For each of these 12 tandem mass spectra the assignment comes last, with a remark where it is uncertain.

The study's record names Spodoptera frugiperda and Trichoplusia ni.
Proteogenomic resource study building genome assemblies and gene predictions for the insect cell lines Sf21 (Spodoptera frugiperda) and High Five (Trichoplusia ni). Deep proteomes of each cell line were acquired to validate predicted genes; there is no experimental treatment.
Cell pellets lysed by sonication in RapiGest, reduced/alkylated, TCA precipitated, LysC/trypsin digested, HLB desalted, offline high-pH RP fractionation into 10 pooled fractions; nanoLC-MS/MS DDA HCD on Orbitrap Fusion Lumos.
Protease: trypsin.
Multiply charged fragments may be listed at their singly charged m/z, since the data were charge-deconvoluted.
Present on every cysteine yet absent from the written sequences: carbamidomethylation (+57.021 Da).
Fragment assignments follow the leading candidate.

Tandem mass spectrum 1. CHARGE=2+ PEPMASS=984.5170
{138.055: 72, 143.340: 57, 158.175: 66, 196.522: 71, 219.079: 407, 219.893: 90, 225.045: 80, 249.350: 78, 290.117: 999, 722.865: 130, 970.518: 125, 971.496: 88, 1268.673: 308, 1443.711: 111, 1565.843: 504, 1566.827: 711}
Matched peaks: 970.518 [y9] | 1268.673 [y13] | 1565.843 [y16] | 219.079 [b2] | 290.117 [b3]
First choice: AM(ox)ALPTVGAAVGQVGAFYTK
Probability correct: 90%
Formula: C89H142N22O26S; Calculated mass: 1967.0186 Da; Matched intensity: 60%; Organism: Trichoplusia ni; Observed mass: 1967.019 Da; Stretches of unproven order: A1-M2, P5-V7, G8-V11, G12-K20

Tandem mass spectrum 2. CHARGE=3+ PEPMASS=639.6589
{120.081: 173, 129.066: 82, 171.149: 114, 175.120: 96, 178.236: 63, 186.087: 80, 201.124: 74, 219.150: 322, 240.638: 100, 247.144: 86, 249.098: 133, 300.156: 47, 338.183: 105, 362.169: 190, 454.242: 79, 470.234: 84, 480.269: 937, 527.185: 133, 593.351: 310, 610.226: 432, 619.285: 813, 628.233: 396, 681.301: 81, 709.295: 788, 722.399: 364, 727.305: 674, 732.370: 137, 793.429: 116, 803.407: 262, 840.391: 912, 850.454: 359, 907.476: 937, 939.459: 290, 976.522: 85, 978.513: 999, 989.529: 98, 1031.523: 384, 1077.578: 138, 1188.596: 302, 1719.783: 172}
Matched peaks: 175.120 [y1] | 480.269 [y4] | 240.638 [y4++] | 593.351 [y5] | 722.399 [y6] | 793.429 [y7] | 850.454 [y8] | 907.476 [y9] | 454.242 [y9++] | 978.513 [y10] | 1077.578 [y11] | 249.098 [b2] | 527.185 [b4] | 628.233 [b5] | 727.305 [b6] | 840.391 [b7] | 939.459 [b8] | 470.234 [b8++] | 803.407 [b16++] | 610.226 [b5-H2O] | 709.295 [b6-H2O] | 129.066 [internal AG] | 186.087 [internal AGG] | 201.124 [internal TV]
First choice: (pyro)-QHYDTVLVAGGAELPAHR
Probability correct: 99%
Formula: C85H129N25O26; Calculated mass: 1915.9541 Da; Matched intensity: 73%; Organism: Trichoplusia ni; Observed mass: 1915.955 Da; Stretches of unproven order: Q1-H2, Y3-D4, P15-A16

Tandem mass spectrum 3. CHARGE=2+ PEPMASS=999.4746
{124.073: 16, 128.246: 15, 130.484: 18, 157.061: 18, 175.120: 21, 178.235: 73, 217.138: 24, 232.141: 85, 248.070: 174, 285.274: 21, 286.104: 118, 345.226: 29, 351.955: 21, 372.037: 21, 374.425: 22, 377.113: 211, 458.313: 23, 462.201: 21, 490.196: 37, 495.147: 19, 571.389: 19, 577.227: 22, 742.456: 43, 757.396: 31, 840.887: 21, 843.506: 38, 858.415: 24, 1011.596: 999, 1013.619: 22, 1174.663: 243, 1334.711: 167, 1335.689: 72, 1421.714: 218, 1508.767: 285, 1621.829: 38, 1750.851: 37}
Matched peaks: 175.120 [y1] | 232.141 [y2] | 345.226 [y3] | 458.313 [y4] | 571.389 [y5] | 742.456 [y7] | 843.506 [y8] | 1011.596 [y10] | 1174.663 [y11] | 1334.711 [y12] | 1421.714 [y13] | 1508.767 [y14] | 1621.829 [y15] | 1750.851 [y16] | 248.070 [b2] | 377.113 [b3] | 490.196 [b4] | 577.227 [b5] | 462.201 [a4]
First choice: SCELSSCYPATGNLLIGR
Probability correct: 99%
Formula: C83H136N24O29S2; Calculated mass: 1996.9346 Da; Matched intensity: 83%; Observed mass: 1996.935 Da; Stretches of unproven order: S1-C2, P9-A10, G12-N13

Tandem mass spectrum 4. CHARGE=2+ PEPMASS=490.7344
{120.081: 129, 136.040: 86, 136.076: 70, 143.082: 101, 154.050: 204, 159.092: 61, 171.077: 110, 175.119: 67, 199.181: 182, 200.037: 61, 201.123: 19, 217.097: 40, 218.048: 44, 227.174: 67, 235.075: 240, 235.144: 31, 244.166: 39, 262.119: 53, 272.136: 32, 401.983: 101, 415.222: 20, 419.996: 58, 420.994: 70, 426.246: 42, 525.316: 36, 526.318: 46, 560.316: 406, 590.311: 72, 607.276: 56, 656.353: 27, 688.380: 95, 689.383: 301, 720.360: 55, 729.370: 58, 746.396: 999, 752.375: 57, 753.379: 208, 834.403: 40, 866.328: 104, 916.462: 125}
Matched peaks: 175.119 [y1] | 560.316 [y5] | 746.396 [y6] | 235.075 [b2] | 272.136 [y2-NH3] | 729.370 [y6-NH3] | 171.077 [b2-CH4SO] | 201.123 [internal SL] | 159.092 [immonium W]
First choice: SM(ox)WASLNR
Probability correct: 90%
Formula: C41H65N13O13S; Calculated mass: 979.4546 Da; Matched intensity: 43%; Organism: Trichoplusia ni; Observed mass: 979.454 Da; Stretches of unproven order: S1-M2, A4-N7

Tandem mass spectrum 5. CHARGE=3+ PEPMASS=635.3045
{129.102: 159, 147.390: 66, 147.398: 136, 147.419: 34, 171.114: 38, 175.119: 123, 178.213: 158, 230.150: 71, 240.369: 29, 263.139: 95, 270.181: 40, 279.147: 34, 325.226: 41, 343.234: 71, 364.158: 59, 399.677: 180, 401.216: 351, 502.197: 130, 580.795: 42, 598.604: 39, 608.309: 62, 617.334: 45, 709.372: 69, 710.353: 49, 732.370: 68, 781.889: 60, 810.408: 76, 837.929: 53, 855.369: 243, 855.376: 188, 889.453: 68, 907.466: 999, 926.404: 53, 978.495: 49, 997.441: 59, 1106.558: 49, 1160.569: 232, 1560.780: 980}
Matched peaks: 175.119 [y1] | 608.309 [y5] | 709.372 [y6] | 810.408 [y7] | 907.466 [y8] | 978.495 [y9] | 1106.558 [y11] | 502.197 [b4] | 855.369 [b8] | 926.404 [b9] | 997.441 [b10] | 889.453 [y8-H2O] | 1160.569 [y12-NH3] | 580.795 [y12-NH3++]
First choice: M(ox)PEQPQAGAAPTTTFGQR
Probability correct: 99%
Formula: C80H126N24O28S; Calculated mass: 1902.8894 Da; Matched intensity: 43%; Organism: Trichoplusia ni; Observed mass: 1902.892 Da; Stretches of unproven order: M1-Q4, P5-A7, T14-Q17

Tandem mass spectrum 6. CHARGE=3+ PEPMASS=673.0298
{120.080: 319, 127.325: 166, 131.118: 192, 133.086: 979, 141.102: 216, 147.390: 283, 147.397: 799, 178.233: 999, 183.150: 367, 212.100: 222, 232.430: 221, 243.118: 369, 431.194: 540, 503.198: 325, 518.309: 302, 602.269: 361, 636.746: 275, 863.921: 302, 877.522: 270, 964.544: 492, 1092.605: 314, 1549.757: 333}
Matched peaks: 877.522 [y7] | 964.544 [y8] | 1092.605 [y9] | 141.102 [a2] | 120.080 [immonium F]
First choice: APIYEHTLQSTDFLIIR
Probability correct: 60%
Observed mass: 2016.068 Da

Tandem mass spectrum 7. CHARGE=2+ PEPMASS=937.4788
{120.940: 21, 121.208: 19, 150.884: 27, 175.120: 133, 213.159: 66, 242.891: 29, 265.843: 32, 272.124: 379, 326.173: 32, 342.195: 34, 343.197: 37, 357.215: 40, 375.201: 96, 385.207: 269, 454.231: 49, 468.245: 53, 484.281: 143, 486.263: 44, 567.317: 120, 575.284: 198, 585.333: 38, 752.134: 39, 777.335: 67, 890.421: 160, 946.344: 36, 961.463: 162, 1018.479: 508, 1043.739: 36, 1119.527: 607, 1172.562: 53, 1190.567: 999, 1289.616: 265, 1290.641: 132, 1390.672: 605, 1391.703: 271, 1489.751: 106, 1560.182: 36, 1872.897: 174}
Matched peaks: 175.120 [y1] | 375.201 [y3] | 575.284 [y5] | 777.335 [y7] | 890.421 [y8] | 961.463 [y9] | 1018.479 [y10] | 1119.527 [y11] | 1190.567 [y12] | 1289.616 [y13] | 1390.672 [y14] | 1489.751 [y15] | 272.124 [b3] | 385.207 [b4] | 484.281 [b5] | 585.333 [b6] | 1172.562 [y12-H2O] | 567.317 [b6-H2O] | 357.215 [a4] | 213.159 [internal VL] | 343.197 [internal TGAL]
First choice: GDVLVTVATGALSDAEAER
Probability correct: 99%
Formula: C78H132N22O31; Calculated mass: 1872.9429 Da; Matched intensity: 83%; Organism: Trichoplusia ni; Observed mass: 1872.943 Da; Stretches of unproven order: G1-V3, S13-D14, A15-E16, A17-E18

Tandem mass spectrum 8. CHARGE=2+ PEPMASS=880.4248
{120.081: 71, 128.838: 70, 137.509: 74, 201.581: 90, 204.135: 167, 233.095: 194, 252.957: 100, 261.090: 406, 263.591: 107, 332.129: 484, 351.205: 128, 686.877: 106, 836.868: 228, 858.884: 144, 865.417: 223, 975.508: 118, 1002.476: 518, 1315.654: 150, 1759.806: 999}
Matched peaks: 204.135 [y2] | 351.205 [y3] | 865.417 [y8] | 1002.476 [y9] | 1315.654 [y12] | 261.090 [b2] | 332.129 [b3] | 233.095 [a2] | 120.081 [immonium F]
First choice: MEALEALHNQASNFGK
Probability correct: 90%
Formula: C75H118N22O25S; Calculated mass: 1758.8359 Da; Matched intensity: 53%; Observed mass: 1758.835 Da; Stretches of unproven order: M1-E2, E5-L7, N9-N13, G15-K16

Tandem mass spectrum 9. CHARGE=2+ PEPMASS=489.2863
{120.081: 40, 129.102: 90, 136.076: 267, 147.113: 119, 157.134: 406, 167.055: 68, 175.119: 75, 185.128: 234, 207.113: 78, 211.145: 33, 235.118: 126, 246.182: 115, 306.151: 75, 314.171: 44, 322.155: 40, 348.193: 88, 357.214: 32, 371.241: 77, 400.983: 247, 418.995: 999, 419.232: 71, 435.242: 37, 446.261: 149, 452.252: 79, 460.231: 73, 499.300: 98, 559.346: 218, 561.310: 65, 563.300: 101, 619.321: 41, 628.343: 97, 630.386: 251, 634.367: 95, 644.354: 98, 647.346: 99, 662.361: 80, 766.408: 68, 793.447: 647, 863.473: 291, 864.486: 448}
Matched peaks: 147.113 [y1] | 246.182 [y2] | 446.261 [y4] | 559.346 [y5] | 630.386 [y6] | 793.447 [y7] | 864.486 [y8] | 185.128 [b2] | 348.193 [b3] | 419.232 [b4] | 129.102 [y1-H2O] | 357.214 [y3-H2O] | 157.134 [a2] | 314.171 [internal LAE] | 136.076 [immonium Y]
First choice: IAYALAEVK
Probability correct: 99%
Formula: C46H76N10O13; Calculated mass: 976.5593 Da; Matched intensity: 50%; Observed mass: 976.558 Da; Stretches of unproven order: A6-E7

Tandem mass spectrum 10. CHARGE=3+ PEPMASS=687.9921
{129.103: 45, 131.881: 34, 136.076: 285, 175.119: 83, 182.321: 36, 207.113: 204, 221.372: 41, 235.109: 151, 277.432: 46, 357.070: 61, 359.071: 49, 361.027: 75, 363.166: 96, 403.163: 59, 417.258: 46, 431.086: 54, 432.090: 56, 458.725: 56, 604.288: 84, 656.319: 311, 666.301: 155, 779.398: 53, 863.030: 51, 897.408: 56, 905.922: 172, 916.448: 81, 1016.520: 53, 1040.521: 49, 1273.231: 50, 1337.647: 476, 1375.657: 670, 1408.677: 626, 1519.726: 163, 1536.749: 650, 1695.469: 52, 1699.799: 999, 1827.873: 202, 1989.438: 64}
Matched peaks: 175.119 [y1] | 1337.647 [y11] | 1408.677 [y12] | 1536.749 [y13] | 1699.799 [y14] | 1827.873 [y15] | 235.109 [b2] | 363.166 [b3] | 1519.726 [y13-NH3] | 905.922 [y15-NH3++] | 207.113 [a2] | 136.076 [immonium Y]
First choice: YAQYQAGSFQESLREER
Probability correct: 90%
Formula: C89H132N26O31; Calculated mass: 2060.9552 Da; Matched intensity: 63%; Observed mass: 2060.954 Da; Stretches of unproven order: Y1-A2, G7-E16

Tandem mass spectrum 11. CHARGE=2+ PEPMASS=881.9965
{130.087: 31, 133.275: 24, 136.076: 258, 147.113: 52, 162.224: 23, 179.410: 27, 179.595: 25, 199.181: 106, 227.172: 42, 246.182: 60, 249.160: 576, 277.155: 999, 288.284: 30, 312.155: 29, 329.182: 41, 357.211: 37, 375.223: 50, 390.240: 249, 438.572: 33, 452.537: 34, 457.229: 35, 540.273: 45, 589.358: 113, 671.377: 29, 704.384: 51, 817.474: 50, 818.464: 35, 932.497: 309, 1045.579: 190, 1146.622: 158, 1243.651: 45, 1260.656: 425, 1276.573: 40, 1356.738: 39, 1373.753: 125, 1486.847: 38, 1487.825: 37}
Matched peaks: 147.113 [y1] | 246.182 [y2] | 375.223 [y3] | 589.358 [y5] | 704.384 [y6] | 817.474 [y7] | 932.497 [y8] | 1045.579 [y9] | 1146.622 [y10] | 1373.753 [y12] | 1486.847 [y13] | 277.155 [b2] | 390.240 [b3] | 130.087 [y1-NH3] | 357.211 [y3-H2O] | 1243.651 [y11-NH3] | 1356.738 [y12-NH3] | 249.160 [a2] | 329.182 [internal LNT] | 457.229 [internal LDLD] | 136.076 [immonium Y]
First choice: IYLLNTLDLDTIEVK
Probability correct: 99%
Formula: C81H135N17O26; Calculated mass: 1761.9764 Da; Matched intensity: 78%; Organism: Trichoplusia ni; Observed mass: 1761.978 Da; Stretches of unproven order: I1-Y2, L4-N5, T11-I12

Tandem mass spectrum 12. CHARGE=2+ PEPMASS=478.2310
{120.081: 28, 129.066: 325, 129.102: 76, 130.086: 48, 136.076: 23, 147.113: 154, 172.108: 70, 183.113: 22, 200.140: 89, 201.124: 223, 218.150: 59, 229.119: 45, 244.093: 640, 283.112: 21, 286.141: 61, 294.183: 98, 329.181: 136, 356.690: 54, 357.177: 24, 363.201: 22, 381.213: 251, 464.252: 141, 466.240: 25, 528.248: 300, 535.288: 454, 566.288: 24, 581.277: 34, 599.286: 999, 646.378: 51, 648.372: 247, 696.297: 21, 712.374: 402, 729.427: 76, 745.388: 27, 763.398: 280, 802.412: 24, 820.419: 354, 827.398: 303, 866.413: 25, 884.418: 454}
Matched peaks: 147.113 [y1] | 294.183 [y2] | 381.213 [y3] | 528.248 [y4] | 599.286 [y5] | 712.374 [y6] | 356.690 [y6++] | 827.398 [y7] | 884.418 [y8] | 129.066 [b2] | 244.093 [b3] | 357.177 [b4] | 129.102 [y1-H2O] | 130.086 [y1-NH3] | 363.201 [y3-H2O] | 464.252 [y4-CH4SO] | 535.288 [y5-CH4SO] | 581.277 [y5-H2O] | 648.372 [y6-CH4SO] | 763.398 [y7-CH4SO] | 820.419 [y8-CH4SO] | 866.413 [y8-H2O] | 329.181 [a4] | 201.124 [internal DL-CO] | 229.119 [internal DL] | 286.141 [internal GDL] | 120.081 [immonium F]
First choice: AGDLAM(ox)SFK
Probability correct: 99%
Formula: C41H66N10O14S; Calculated mass: 954.4481 Da; Matched intensity: 92%; Organism: Trichoplusia ni; Observed mass: 954.447 Da; Stretches of unproven order: none